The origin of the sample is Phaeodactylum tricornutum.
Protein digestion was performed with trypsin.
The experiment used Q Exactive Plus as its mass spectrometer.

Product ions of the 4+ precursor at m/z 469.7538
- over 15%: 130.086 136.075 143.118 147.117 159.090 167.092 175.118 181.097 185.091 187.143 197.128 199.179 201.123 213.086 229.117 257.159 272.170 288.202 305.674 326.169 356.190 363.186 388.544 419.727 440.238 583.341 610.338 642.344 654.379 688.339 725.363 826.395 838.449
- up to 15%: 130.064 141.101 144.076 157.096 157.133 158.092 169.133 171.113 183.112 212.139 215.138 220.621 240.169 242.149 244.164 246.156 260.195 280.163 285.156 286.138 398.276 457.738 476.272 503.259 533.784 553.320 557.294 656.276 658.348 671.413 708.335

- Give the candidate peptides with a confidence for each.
  GVKIEDAPDIIDGLH[Carbamidomethyl]AR
Confidence: good, 90%

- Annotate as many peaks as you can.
  - 157.096: b2
- 158.092: y1-NH3
- 175.118: y1
- 220.621: y3^2
- 246.156: y2
- 286.138: int(IDG)
- 305.674: y5^2
- 326.169: int(PDI)
- 356.190: y9^3
- 363.186: y6^2
- 388.544: y10^3
- 398.276: b4
- 419.727: y7^2
- 440.238: y3
- 476.272: y8^2
- 533.784: y9^2
- 553.320: y4
- 610.338: y5
- 642.344: b6
- 708.335: y6-NH3
- 725.363: y6
- 838.449: y7